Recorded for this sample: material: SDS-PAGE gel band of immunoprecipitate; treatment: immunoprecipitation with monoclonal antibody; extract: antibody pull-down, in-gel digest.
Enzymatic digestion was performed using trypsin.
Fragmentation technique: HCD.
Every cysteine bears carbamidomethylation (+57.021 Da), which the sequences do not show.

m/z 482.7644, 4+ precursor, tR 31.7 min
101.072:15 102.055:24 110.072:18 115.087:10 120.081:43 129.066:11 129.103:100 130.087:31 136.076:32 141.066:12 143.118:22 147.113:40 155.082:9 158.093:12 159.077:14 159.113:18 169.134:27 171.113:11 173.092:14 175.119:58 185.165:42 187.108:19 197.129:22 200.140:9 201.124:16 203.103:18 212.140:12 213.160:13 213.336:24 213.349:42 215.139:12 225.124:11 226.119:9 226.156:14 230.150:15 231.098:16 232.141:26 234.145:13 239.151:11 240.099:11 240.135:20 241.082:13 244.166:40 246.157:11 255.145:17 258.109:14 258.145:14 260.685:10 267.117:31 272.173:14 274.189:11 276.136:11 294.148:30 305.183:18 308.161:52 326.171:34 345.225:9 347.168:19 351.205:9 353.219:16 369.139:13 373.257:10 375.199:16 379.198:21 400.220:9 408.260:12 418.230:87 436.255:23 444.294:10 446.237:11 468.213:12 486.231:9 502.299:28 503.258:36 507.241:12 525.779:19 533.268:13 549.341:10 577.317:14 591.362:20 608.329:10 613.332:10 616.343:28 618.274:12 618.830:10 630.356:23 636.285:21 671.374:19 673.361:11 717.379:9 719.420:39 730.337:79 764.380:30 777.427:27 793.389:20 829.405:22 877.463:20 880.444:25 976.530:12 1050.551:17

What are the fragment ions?
101.072: a1
102.055: immonium E
120.081: b2-18^2
129.103: y1-18
130.087: y1-17
147.113: y1
234.145: y2
239.151: b2-18
240.135: b2-17
305.183: y3
436.255: b4-17
507.241: y5
549.341: b5-17
618.274: y6-18
636.285: y6
764.380: y7
877.463: y8
976.530: y9

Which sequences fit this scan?
QKPVLEEQVIKESDASK
Confidence: near certain
Lower-ranked matches: none in contention
Likely also present: RLEESDVLQEAR [z=3] - y1 175.119, y2 246.157, y3 375.199, y4 503.258, y5 616.343, b6 730.337, b7 829.405